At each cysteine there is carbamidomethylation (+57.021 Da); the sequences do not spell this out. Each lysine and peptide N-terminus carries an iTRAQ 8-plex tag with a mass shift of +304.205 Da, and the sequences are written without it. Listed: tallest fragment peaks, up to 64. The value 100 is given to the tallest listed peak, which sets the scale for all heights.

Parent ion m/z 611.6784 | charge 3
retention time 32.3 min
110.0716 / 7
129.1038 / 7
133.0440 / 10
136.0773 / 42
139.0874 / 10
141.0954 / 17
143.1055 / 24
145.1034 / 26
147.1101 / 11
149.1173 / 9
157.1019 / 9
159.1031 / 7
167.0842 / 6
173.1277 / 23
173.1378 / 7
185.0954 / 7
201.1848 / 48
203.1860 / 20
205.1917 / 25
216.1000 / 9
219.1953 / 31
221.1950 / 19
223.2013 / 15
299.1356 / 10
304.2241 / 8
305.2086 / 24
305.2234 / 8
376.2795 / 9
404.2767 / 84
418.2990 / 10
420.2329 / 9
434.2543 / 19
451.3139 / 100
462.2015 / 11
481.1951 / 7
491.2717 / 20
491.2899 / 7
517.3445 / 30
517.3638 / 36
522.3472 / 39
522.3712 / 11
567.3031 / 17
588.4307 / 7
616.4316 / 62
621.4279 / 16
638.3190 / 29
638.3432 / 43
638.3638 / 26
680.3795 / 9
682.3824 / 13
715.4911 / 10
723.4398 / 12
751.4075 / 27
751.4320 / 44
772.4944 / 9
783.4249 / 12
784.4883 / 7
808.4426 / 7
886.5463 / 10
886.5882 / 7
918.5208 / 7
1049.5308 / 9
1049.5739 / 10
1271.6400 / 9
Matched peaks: y(1) +K = 451.31; y(2) +A = 522.35; y(3) +V = 621.43; y(4) +Y = 784.49; b(1) +E = 434.25; b(2) +G = 491.27; b(3) +F = 638.34; b(4) +I = 751.43; b(7) +PSN = 1049.57; int(PSN) = 299.14; immonium Y = 136.08
Interpretation: EGFIPSNYVAK
Est. probability: 99%
Calculated monoisotopic mass: 1832.0294 Da
Error: -8.7 ppm
Bond coverage: 8 of 10
Source protein: Tyrosine-protein kinase (LYN, A0ABI7XVN4)
Protein positions: 149-159
Neutral mass: 1832.013 Da

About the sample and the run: This sample is of Felis catus origin. Cats were orally infected with Toxoplasma gondii PRU cysts or given PBS, and six organs were harvested on day 7 post-infection. iTRAQ 8-plex proteomics compared infected and control cats in each organ. Sample conditions: time: 7 days post-infection. Proteolysis was carried out with trypsin. Which instrument? TripleTOF 5600.